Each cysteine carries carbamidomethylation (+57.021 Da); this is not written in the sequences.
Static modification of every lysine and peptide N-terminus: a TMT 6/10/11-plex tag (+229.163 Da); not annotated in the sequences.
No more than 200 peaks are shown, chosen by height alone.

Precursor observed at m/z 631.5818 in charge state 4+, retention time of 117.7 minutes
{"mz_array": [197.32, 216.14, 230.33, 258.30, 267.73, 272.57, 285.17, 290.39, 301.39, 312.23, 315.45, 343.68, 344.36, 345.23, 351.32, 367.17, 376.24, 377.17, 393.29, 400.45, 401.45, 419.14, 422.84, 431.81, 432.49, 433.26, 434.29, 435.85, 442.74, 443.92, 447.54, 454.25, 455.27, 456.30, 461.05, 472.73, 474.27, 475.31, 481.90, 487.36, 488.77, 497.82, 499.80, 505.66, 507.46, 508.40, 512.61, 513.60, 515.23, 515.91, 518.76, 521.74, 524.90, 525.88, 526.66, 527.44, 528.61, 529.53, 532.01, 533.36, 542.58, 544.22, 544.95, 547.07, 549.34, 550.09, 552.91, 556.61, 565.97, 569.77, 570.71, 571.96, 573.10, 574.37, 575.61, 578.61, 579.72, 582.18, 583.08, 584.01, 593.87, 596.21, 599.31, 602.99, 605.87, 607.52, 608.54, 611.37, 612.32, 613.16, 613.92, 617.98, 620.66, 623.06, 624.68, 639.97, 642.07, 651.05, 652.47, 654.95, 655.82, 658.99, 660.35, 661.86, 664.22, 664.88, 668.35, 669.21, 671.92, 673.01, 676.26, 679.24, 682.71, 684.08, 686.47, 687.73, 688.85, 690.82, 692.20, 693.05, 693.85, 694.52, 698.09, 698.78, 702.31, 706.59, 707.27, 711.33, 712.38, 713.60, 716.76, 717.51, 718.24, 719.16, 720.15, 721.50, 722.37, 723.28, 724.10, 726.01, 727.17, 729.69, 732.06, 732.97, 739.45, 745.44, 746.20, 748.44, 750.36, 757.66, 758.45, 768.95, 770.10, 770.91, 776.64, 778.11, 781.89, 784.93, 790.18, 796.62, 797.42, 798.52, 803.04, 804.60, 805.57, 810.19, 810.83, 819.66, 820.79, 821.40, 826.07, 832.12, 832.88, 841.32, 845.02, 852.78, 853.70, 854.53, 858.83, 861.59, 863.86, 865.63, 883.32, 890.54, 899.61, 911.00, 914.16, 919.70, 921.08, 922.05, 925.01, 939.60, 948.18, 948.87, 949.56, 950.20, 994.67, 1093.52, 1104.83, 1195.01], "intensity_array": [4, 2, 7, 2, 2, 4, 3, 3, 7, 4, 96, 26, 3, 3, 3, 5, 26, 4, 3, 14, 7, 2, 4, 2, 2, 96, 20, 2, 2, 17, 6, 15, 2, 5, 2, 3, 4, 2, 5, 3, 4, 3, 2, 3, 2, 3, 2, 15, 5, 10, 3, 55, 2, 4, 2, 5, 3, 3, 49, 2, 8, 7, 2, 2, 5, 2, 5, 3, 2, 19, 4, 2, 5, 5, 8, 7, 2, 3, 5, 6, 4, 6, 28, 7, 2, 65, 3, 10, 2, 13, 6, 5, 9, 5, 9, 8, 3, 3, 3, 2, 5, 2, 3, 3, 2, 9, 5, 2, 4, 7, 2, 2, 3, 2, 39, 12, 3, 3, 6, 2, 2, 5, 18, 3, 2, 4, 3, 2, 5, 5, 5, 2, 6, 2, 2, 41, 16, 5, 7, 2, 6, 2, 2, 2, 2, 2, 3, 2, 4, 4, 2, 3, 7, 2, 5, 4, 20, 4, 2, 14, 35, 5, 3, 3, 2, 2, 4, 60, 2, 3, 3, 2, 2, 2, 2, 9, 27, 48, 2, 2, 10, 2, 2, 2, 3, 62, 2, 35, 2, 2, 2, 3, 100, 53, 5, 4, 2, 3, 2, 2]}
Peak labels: 376.24 y1 +K | 433.26 y2 +G | 315.45 y4²⁺ +PV | 686.47 y5 +G | 343.68 y5²⁺ | 443.92 y7²⁺ +SI | 599.31 y10²⁺ +DPV | 613.16 b8²⁺ | 721.50 b10²⁺ +TD | 819.66 b12²⁺ +PV | 919.70 b14²⁺ +SI | 948.18 b15²⁺ +G | 611.37 y4-H2O | 400.45 y6²⁺ or b4²⁺ | 607.52 parent-H3PO4⁴⁺ | 377.17 y1 isotope | 434.29 y2 isotope
Suggested sequence: RMS(ph)DAQVQTDPVSIGPVGK
Confidence: tentative, 50%
Other candidates: RMSDAQVQT(ph)DPVSIGPVGK, tentative, 45%
Protein: Breast carcinoma-amplified sequence 1 homolog (Bcas1, Q80YN3); Organism: Mus musculus; Measured neutral mass: 2522.298 Da

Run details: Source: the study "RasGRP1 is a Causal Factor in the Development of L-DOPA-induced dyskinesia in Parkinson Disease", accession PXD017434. Sample source (organism): Mus musculus. Striatum lysed in RIPA, acetone precipitated, reduced/alkylated, trypsin digested, TMT labelled and pooled; phosphopeptides enriched with Fe-NTA; nanoLC on PepMap C18 (240 min gradient), Orbitrap Fusion SPS-MS3. Sample details: material: striatum; treatment: L-DOPA; extract: phosphopeptide enrichment (Fe-NTA). Digestion protease: trypsin. Measured on Orbitrap Fusion (CID). Fragment m/z values are accurate only to about 0.5.